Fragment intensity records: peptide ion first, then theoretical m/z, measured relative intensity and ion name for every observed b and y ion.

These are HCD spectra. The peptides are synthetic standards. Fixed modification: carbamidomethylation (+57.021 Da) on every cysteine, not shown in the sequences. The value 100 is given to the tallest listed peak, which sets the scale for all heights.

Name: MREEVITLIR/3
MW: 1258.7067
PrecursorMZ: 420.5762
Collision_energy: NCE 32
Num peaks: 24
175.119 18 y1
201.147 1 y3++
209.099 1 b3++
251.671 3 y4++
273.621 4 b4++
288.149 3 b2
288.203 23 y2
308.213 1 y5++
323.155 2 b5++
379.697 1 b6++
401.287 32 y3
417.191 3 b3
430.221 2 b7++
502.335 100 y4
543.305 1 b9++
546.234 53 b4
564.840 1 y9++
615.419 21 y5
645.302 76 b5
714.487 1 y6
758.387 11 b6
843.530 1 y7
859.434 2 b7
972.518 1 b8

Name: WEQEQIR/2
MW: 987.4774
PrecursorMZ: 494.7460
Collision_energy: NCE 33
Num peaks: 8
175.119 71 y1
288.203 18 y2
316.129 10 b2
416.262 15 y3
444.188 2 b3
545.304 28 y4
673.363 100 y5
802.405 79 y6

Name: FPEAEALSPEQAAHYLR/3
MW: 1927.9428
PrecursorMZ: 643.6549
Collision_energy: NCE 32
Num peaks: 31
175.119 26 y1
245.128 9 b2
288.203 100 y2
294.666 6 y4++
330.185 5 y5++
365.703 3 y6++
374.171 7 b3
445.208 12 b4
451.266 6 y3
494.254 3 y8++
542.780 20 y9++
574.251 4 b5
586.296 9 y10++
588.325 9 y4
642.838 4 y11++
645.288 1 b6
659.362 6 y5
678.357 4 y12++
730.399 9 y6
778.397 13 y14++
842.918 1 y15++
845.404 2 b8
858.458 6 y7
891.444 1 y16++
942.457 1 b9
987.501 4 y8
1071.499 1 b10
1084.553 10 y9
1171.585 4 y10
1284.670 1 y11
1355.707 1 y12

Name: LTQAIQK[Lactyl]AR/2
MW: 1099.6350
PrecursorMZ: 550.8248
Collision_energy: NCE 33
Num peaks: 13
175.119 22 y1
215.139 15 b2
246.156 15 y2
287.669 3 y4++
343.198 8 b3
414.235 15 b4
443.759 3 y7++
446.272 23 y3
574.331 73 y4
687.415 68 y5
758.452 100 y6
886.510 58 y7
987.558 14 y8

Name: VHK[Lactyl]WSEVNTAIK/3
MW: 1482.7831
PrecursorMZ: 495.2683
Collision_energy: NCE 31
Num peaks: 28
147.113 61 y1
216.644 1 y4++
237.135 57 b2
260.197 31 y2
273.666 2 y5++
312.169 27 b4++
323.200 6 y6++
331.234 23 y3
355.685 16 b5++
420.206 10 b6++
432.282 38 y4
437.251 100 b3
469.740 2 b7++
526.762 1 b8++
546.325 100 y5
577.285 9 b9++
612.804 2 b10++
623.330 31 b4
624.335 8 y10++
645.393 74 y6
692.865 2 y11++
710.362 24 b5
774.436 36 y7
839.405 40 b6
861.468 14 y8
938.473 8 b7
1047.547 1 y9
1153.564 1 b9

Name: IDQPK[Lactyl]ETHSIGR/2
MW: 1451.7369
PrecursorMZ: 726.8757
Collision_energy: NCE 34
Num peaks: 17
175.119 16 y1
229.118 11 b2
232.140 10 y2
345.224 6 y3
357.177 10 b3
432.257 16 y4
454.230 1 b4
500.265 6 y8++
548.791 71 y9++
569.315 14 y5
654.346 2 b5
670.363 22 y6
799.406 26 y7
999.522 17 y8
1096.575 100 y9
1224.633 3 y10
1339.660 6 y11

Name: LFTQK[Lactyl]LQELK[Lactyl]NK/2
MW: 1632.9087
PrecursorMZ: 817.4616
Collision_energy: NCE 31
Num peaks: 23
147.113 45 y1
261.156 100 y2
261.160 100 b2
362.207 11 b3
461.272 58 y3
490.266 17 b4
574.356 38 y4
636.862 5 y9++
687.385 5 y10++
687.387 5 b10++
690.382 12 b5
703.398 38 y5
744.409 21 b11++
803.466 1 b6
831.457 30 y6
931.525 3 b7
944.541 64 y7
1060.567 11 b8
1144.657 26 y8
1173.651 2 b9
1272.716 7 y9
1373.763 10 y10
1373.767 10 b10

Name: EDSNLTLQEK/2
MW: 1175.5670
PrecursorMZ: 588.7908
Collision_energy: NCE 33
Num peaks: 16
147.113 15 y1
245.077 19 b2
276.155 28 y2
332.109 3 b3
366.219 1 y6++
404.214 29 y3
446.152 3 b4
517.298 57 y4
559.236 4 b5
618.346 100 y5
660.284 1 b6
731.430 39 y6
773.368 1 b7
845.473 15 y7
932.505 29 y8
1047.532 7 y9

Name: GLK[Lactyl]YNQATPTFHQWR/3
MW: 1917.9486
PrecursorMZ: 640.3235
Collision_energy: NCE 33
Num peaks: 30
171.113 15 b2
175.119 7 y1
245.132 1 y3++
313.662 3 y4++
324.671 2 b5++
361.198 8 y2
371.229 31 b3
387.196 3 y5++
388.701 2 b6++
437.720 3 y6++
486.246 25 y7++
489.257 11 y3
534.292 2 b4
536.770 7 y8++
572.288 2 y9++
626.316 17 y4
636.318 2 y10++
648.335 1 b5
693.339 4 y11++
773.384 13 y5
774.871 5 y12++
776.394 2 b6
847.431 2 b7
874.432 11 y6
874.929 2 y13++
971.485 100 y7
1072.532 27 y8
1143.569 22 y9
1271.628 5 y10
1385.671 4 y11

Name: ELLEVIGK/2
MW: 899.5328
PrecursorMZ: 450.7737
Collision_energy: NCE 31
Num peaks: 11
147.113 37 y1
204.134 100 y2
243.134 63 b2
317.218 72 y3
329.710 16 y6++
356.218 2 b3
416.287 73 y4
545.329 77 y5
584.329 1 b5
658.413 67 y6
771.497 5 y7

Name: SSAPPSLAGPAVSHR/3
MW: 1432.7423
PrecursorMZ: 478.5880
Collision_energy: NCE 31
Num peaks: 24
175.071 17 b2
175.119 34 y1
200.109 10 y3++
246.108 2 b3
249.643 11 y4++
285.161 1 y5++
333.688 23 y6++
343.161 2 b4
362.198 11 y7++
397.717 6 y8++
399.210 45 y3
454.259 7 y9++
497.775 5 y10++
498.278 37 y4
546.301 47 y11++
569.315 82 y5
594.828 100 y12++
630.346 9 y13++
666.368 23 y6
723.390 31 y7
794.427 14 y8
907.511 4 y9
994.543 3 y10
1091.596 9 y11

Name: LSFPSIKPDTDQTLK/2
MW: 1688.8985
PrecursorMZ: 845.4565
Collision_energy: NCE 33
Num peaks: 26
147.113 15 y1
201.123 11 b2
260.197 11 y2
348.192 5 b3
361.245 8 y3
445.245 3 b4
459.232 2 y8++
489.303 11 y4
523.280 3 y9++
532.277 2 b5
604.330 3 y5
623.338 3 y11++
645.361 2 b6
671.864 45 y12++
705.378 14 y6
745.398 17 y13++
788.914 6 y14++
820.405 5 y7
917.457 100 y8
1045.552 32 y9
1158.636 9 y10
1201.610 5 b11
1245.668 14 y11
1329.668 3 b12
1342.721 35 y12
1430.716 4 b13

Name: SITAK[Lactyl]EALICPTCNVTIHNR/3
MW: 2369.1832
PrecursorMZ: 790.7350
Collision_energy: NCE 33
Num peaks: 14
175.119 52 y1
201.123 98 b2
289.162 43 y2
302.171 57 b3
373.208 64 b4
387.206 13 b7++
426.221 97 y3
539.305 34 y4
573.324 5 b5
640.353 100 y5
702.367 7 b6
739.421 30 y6
773.404 9 b7
853.464 54 y7